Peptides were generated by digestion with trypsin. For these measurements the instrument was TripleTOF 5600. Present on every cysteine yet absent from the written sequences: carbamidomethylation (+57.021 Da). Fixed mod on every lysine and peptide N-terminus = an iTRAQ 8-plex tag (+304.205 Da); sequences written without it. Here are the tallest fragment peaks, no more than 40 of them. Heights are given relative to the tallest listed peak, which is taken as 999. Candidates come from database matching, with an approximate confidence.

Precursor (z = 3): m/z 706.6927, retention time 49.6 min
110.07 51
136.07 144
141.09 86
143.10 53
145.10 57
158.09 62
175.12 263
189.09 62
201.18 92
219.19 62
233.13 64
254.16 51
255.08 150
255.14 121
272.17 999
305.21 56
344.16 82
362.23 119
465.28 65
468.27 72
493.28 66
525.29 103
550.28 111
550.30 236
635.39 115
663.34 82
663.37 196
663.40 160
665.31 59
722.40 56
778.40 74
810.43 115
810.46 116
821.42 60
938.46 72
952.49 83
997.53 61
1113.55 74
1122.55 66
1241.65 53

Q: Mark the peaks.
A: 272.17 = y2, 175.12 = y1, 550.30 = b3, 663.37 = b4, 255.14 = y2-NH3, 362.23 = b1, 810.46 = b5, 635.39 = a4, 1113.55 = b8, 778.40 = y6, 493.28 = b2, 465.28 = a2, 158.09 = y1-NH3, 189.09 = internal TS, 665.31 = y5, 305.21 = intact tag, 254.16 = y2-H2O

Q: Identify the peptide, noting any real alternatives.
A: GMGLFTSDQVLFMDPR
P(correct): 99%

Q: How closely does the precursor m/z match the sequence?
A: theoretical_mz=706.6937; error=-1.4 ppm.